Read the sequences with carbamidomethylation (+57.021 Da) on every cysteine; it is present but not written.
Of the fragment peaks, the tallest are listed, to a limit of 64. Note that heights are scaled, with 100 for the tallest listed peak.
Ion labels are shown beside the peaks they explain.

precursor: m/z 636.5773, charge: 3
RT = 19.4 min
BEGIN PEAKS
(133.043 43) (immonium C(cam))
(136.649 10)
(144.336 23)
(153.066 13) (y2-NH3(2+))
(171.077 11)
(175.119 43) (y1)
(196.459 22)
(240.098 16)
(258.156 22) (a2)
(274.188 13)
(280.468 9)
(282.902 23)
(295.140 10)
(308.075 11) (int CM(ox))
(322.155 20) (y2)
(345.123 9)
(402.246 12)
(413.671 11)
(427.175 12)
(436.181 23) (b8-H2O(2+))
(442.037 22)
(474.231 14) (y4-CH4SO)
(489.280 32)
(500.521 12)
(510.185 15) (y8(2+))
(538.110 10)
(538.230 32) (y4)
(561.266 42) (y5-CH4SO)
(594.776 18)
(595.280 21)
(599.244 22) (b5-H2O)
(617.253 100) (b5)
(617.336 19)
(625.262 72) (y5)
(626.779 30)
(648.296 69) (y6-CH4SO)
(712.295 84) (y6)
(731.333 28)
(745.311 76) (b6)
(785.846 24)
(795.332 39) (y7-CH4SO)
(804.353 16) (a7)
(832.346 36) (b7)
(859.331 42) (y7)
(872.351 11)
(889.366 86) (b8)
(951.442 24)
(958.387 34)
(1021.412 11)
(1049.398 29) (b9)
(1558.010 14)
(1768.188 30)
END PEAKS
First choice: ERDTDQSGCM(ox)SSSEM(ox)R (0.99)
Mods: oxidation on M10 and oxidation on M15; Calculated monoisotopic mass: 1906.7091 Da; Explained intensity: 64%; Bond coverage: 10 of 15; From protein: Calpain-2 catalytic subunit (LOC115597147, A0A671YMV5); Protein positions: 613-628; Species: Sparus aurata; Stretches of unproven order: E1-D5, S13-E14

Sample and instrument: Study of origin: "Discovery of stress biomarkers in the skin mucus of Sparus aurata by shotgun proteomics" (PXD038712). The origin of the sample is Sparus aurata. Conditions of this sample: material: skin mucus; treatment: hypoxia. Enzyme used for proteolysis: trypsin. Analysis was carried out on Q Exactive.